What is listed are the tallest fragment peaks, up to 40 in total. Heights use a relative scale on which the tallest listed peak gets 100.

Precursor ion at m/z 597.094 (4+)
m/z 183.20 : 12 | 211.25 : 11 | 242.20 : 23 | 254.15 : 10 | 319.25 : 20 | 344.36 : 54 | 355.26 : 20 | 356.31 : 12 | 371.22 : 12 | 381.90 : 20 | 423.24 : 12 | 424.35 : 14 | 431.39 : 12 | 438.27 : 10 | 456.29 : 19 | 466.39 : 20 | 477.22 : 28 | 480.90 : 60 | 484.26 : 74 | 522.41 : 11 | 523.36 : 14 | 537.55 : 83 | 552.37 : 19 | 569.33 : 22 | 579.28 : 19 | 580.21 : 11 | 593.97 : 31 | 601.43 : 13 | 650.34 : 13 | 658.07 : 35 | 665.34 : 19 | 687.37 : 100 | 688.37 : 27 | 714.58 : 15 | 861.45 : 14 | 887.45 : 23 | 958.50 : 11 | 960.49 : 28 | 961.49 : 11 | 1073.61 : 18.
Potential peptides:
1. LPAHM[Oxidation]VPVVLLQLASLPLSAN[Deamidated]GK [95%]
PTMs: oxidation on M5 and deamidation on N21
Calculated monoisotopic mass: 2384.3501 Da
Observed mass: 2384.347 Da
Annotated peaks: 183.20 (a2), 211.25 (b2), 254.15 (a3), 319.25 (y3), 344.36 (y7²⁺), 381.90 (b7²⁺), 431.39 (b8²⁺), 477.22 (y5), 480.90 (b9²⁺), 537.55 (b10²⁺), 593.97 (b11²⁺), 658.07 (b12²⁺), 665.34 (b6), 687.37 (y7), 688.37 (y7+i), 714.58 (b13²⁺), 861.45 (b8), 887.45 (y9), 958.50 (y10), 960.49 (b9), 961.49 (b9+i), 1073.61 (b10)

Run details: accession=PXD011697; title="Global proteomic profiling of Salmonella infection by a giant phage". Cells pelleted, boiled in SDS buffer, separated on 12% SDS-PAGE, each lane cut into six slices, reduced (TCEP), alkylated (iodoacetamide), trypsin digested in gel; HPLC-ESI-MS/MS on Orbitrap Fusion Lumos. Sample details: organism: Salmonella enterica serovar Typhimurium; material: cells; medium: M9CA medium with glucose. Enzyme: trypsin. Instrument for these spectra: Orbitrap Fusion Lumos. The fragment scans are low resolution (about ±0.5 m/z).